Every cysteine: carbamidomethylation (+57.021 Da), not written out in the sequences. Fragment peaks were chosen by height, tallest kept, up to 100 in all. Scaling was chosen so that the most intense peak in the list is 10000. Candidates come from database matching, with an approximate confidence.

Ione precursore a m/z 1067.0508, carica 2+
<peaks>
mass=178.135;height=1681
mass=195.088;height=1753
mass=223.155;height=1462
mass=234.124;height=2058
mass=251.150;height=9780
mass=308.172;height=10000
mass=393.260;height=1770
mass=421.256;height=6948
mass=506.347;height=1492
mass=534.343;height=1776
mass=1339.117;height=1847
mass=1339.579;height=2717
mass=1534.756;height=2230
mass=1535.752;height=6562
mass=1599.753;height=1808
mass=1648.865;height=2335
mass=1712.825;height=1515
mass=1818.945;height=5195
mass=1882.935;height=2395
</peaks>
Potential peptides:
* LHGLIGTN(+0.98)M(+15.99)IMNSIFGLER - speculative, 20%
* LHGLIGTN(+0.98)MIM(+15.99)NSIFGLER - speculative, 15%
* LHGLIGTNM(+15.99)IMN(+0.98)SIFGLER - speculative, 15%
Same sequence; the site is what is uncertain.
Observed mass: 2132.087 Da
Interpreted peaks for the leading candidate: y14 at 1599.753, y15 at 1712.825, y17 at 1882.935, b2 at 251.150, b3 at 308.172, b4 at 421.256, b5 at 534.343, y14-64 at 1535.752, y17-64 at 1818.945, a2 at 223.155, a4 at 393.260, a5 at 506.347, int HG at 195.088

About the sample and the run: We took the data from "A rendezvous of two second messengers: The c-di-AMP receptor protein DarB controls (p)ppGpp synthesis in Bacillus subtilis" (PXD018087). The sample is from Bacillus subtilis subsp. subtilis str. 168. Sample conditions: strain: 168; material: affinity pull-down eluate; extract: SDS-PAGE gel band, in-gel trypsin digest. Peptides were generated by digestion with trypsin. The spectra were recorded with HCD fragmentation.